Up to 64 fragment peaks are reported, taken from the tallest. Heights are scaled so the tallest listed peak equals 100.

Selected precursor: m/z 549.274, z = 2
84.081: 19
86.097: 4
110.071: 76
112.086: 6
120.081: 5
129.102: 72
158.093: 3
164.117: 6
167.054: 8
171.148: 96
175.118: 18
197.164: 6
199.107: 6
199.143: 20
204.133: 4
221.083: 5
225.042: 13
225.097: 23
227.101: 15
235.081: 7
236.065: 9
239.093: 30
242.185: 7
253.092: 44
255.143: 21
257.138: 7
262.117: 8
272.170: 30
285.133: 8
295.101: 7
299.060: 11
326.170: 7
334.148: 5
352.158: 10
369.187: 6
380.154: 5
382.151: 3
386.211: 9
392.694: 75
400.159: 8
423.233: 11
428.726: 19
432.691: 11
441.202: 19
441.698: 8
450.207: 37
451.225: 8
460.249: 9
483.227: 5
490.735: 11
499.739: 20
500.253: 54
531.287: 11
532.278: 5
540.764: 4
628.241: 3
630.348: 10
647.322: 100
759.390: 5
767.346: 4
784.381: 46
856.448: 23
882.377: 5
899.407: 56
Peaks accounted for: {"110.071": "imm. H", "112.086": "imm. R-NH3", "120.081": "imm. F", "158.093": "y1-NH3+", "171.148": "a2+", "175.118": "y1+", "199.143": "b2+", "225.097": "int. DH-CO", "253.092": "int. DH", "255.143": "y2-NH3+", "257.138": "int. HF-CO", "262.117": "int. FN", "272.170": "y2+", "285.133": "int. HF", "352.158": "int. VDH", "369.187": "y3-NH3+", "386.211": "y3+", "392.694": "y6++", "400.159": "int. DHF", "423.233": "a4+", "441.202": "y7-H2O++", "441.698": "y7-NH3++", "450.207": "y7++", "451.225": "b4+", "483.227": "y4-NH3+", "490.735": "y8-H2O++", "499.739": "y8++", "500.253": "y4+", "540.764": "precursor-NH3++", "647.322": "y5+", "767.346": "y6-NH3+", "784.381": "y6+", "882.377": "y7-NH3+", "899.407": "y7+"}
Top hit: VVDHFNNPR
How sure: high
Modifications: none; Elemental formula: C48H72N16O14; Theoretical neutral mass: 1096.5414 Da; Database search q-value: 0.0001; Organism: Nitrospira moscoviensis; Stretches of unproven order: none

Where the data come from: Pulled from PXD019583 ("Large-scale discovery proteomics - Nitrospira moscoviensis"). Species sampled: Nitrospira moscoviensis. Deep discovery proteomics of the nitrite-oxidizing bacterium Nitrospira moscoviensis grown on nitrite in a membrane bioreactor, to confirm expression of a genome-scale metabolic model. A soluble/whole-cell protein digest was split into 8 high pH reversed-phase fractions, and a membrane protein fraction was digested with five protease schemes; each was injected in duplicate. Sample details: run type: fraction series; strain: M-1; genome: NZ_CP011801.1; material: cells; medium: NOB mineral salts medium with nitrite; setting: membrane bioreactor, steady state; extract: soluble protein fraction, high pH reversed-phase fractionated; fraction: high pH fraction 4. Proteins were digested with trypsin. Measured on Q Exactive.